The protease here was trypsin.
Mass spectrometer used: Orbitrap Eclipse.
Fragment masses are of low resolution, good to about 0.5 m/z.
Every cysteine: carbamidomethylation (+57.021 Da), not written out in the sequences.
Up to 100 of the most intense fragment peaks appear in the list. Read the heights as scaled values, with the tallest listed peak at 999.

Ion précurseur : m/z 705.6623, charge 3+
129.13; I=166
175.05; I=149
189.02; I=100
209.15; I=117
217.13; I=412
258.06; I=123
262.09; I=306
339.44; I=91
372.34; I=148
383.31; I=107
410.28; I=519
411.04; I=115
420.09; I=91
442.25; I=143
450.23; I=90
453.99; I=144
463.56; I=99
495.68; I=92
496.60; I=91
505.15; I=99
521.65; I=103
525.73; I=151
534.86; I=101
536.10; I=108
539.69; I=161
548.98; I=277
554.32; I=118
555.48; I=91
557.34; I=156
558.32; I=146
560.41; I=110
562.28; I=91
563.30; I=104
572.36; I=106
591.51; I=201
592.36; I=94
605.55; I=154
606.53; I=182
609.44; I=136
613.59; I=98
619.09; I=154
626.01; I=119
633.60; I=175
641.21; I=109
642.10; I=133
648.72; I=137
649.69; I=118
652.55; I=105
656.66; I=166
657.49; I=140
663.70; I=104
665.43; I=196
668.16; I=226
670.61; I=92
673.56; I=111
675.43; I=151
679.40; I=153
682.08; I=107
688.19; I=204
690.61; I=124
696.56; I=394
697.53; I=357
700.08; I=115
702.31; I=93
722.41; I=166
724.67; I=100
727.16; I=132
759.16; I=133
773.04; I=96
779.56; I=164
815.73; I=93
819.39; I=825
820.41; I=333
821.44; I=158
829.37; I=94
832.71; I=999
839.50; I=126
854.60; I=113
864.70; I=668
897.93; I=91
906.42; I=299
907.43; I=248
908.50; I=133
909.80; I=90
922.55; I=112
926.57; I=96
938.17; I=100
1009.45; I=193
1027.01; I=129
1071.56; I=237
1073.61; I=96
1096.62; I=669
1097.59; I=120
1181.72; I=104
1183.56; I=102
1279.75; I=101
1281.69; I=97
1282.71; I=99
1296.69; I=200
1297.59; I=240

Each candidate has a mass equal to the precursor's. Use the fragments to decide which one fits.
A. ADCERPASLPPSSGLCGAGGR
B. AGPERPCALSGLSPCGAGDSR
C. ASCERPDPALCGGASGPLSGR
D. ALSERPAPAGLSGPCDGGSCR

Option B. Per candidate, the matched b and y ions number 9 for A, 20 for B, 7 for C and 8 for D.

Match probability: 98%
Fragment annotation:
  129.13 b2
  175.05 y1
  262.09 y2
  410.28 y8 2+
  505.15 y5
  548.98 b11 2+
  562.28 y6
  605.55 b12 2+
  722.41 y7
  819.39 y8
  820.41 y8 isotope
  832.71 b17-H2O 2+
  839.50 b8
  906.42 y9
  1096.62 b11
  1097.59 b11 isotope
  1296.69 b13